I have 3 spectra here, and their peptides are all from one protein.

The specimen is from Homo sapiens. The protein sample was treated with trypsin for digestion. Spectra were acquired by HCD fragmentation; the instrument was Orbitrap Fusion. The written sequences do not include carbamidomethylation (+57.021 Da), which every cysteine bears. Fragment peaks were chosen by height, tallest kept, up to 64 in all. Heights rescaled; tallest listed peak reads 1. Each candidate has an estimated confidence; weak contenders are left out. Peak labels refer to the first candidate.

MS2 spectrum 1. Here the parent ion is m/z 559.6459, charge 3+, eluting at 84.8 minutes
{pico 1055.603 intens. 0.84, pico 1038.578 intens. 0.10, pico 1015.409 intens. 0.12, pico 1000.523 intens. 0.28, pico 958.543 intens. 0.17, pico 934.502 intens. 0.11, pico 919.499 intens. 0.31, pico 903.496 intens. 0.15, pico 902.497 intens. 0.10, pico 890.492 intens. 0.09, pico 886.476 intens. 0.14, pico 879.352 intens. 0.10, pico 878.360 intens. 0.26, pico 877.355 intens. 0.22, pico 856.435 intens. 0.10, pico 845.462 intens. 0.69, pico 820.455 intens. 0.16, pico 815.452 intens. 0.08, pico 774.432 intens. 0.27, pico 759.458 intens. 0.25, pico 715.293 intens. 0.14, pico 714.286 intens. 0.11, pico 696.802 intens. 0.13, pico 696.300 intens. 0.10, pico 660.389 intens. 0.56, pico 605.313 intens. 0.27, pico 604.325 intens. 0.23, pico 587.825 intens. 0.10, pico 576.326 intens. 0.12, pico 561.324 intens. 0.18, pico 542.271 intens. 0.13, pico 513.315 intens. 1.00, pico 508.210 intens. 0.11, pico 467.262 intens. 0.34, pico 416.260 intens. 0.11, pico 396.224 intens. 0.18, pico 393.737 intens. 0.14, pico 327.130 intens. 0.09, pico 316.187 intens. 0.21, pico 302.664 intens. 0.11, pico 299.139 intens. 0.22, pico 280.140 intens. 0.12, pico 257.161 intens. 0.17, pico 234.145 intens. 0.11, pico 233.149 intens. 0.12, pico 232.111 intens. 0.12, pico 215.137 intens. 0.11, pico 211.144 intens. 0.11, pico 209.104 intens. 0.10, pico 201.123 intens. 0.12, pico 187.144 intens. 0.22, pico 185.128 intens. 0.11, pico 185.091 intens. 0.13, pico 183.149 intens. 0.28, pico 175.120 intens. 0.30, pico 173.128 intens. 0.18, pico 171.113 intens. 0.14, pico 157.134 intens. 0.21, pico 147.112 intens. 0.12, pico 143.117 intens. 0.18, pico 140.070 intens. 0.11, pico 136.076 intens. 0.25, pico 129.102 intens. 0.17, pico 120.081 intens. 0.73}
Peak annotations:
ion	m/z
F immonium	120.081
LA-CO internal	157.134
y1	175.120
PI-CO internal	183.149
LA internal	185.128
TL-CO internal	187.144
AH internal	209.104
PI internal	211.144
TL internal	215.137
y4++	257.161
AAH internal	280.140
b6-H2O++	302.664
b4-H2O	396.224
y3	416.260
b5-H2O	467.262
y4	513.315
b6-H2O	604.325
b6-NH3	605.313
y5	660.389
y6	774.432
b8-NH3	815.452
y7	845.462
b9-NH3	886.476
b9	903.496
y8	958.543
b10-NH3	1000.523
y9-NH3	1038.578
y9	1055.603
Possible identities:
1) QTLAAHPIANFPLQR [very strong, 99%]

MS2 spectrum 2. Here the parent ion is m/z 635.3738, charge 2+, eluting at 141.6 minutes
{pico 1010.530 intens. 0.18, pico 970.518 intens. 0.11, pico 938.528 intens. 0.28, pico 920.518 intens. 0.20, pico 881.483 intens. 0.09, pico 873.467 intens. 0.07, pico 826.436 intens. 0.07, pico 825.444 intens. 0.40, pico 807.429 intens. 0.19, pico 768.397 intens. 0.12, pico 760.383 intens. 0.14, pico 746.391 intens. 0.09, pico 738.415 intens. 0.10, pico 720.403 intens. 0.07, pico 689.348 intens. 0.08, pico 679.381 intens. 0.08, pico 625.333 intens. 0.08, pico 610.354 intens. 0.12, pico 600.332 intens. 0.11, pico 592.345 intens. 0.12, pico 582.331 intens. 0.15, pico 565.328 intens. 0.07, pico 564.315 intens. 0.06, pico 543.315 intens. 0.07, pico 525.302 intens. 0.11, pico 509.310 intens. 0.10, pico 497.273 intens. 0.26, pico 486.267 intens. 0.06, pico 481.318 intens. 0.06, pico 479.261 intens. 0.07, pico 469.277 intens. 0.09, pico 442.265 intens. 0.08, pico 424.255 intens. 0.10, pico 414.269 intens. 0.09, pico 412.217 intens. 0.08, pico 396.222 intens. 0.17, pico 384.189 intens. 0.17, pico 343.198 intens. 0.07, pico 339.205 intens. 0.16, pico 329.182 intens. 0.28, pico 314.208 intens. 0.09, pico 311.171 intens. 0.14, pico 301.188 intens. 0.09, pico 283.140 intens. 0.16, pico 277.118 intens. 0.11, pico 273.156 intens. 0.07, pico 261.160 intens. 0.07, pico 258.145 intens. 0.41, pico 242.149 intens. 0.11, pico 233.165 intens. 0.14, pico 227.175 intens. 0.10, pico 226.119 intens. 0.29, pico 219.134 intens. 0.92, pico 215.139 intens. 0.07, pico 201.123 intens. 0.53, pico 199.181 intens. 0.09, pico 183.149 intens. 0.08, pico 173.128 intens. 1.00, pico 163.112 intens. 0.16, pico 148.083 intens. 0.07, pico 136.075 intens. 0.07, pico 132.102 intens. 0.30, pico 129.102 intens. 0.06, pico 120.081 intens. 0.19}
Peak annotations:
ion	m/z
y1	132.102
a2	173.128
LL-CO internal	199.181
b2	201.123
LT internal	215.139
y2	219.134
PQ internal	226.119
LL internal	227.175
QL internal	242.149
b3	258.145
GPQ internal	283.140
a4	301.188
b4-H2O	311.171
y3-H2O	314.208
b4	329.182
PQL internal	339.205
GALT internal	343.198
TGPQ internal	384.189
GPQL internal	396.222
a5	414.269
b5-H2O	424.255
b5	442.265
b6-H2O	525.302
b6	543.315
b7	600.332
b8-H2O	679.381
b9-H2O	807.429
b9	825.444
b10-H2O	920.518
b10	938.528
Possible identities:
1) SLGALTGPQLLSL [very strong, 99%]

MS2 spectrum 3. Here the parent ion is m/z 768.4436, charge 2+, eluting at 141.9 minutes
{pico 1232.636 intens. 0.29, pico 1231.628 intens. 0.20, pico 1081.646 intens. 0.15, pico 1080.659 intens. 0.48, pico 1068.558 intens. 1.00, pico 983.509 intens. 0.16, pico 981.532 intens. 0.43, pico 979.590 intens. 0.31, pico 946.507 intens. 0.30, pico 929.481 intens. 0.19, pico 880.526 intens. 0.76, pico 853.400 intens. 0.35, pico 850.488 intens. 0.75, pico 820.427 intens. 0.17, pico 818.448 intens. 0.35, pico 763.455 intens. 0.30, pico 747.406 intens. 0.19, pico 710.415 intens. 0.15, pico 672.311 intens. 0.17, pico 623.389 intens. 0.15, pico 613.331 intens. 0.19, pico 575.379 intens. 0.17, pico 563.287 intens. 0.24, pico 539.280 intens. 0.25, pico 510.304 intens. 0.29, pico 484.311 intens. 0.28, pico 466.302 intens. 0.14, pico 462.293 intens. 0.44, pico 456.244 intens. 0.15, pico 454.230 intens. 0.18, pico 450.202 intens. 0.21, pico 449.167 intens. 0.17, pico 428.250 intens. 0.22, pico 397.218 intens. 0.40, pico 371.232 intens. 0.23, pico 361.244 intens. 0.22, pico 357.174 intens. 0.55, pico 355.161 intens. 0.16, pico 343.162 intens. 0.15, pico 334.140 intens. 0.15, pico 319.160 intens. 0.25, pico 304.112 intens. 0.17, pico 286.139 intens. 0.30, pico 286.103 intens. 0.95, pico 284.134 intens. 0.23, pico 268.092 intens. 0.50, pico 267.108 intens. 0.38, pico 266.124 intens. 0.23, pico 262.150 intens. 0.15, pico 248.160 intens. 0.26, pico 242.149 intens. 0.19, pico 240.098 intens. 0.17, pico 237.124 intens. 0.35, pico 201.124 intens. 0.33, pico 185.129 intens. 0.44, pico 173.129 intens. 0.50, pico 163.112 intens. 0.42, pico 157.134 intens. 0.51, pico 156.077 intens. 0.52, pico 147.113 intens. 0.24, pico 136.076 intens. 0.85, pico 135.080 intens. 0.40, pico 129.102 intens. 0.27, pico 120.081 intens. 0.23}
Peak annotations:
ion	m/z
y1	156.077
a2	157.134
b2	185.129
b3	242.149
y2-H2O	266.124
y2-NH3	267.108
y2	284.134
LGD internal	286.139
b4	357.174
y3	397.218
a5	428.250
b5	456.244
y4	510.304
b6-H2O	539.280
y5	623.389
y6	710.415
y8	880.526
y9	979.590
y10	1080.659
Possible identities:
1) ALGDVTVLGSLLLQH [very strong, 99%]

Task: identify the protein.
Nucleolar protein 9 (NOP9, Q86U38).

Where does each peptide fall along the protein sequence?
QTLAAHPIANFPLQR (357-371), ALGDVTVLGSLLLQH (478-492), SLGALTGPQLLSL (505-517).

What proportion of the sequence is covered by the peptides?
They account for 43 of the protein's 636 residues (7%).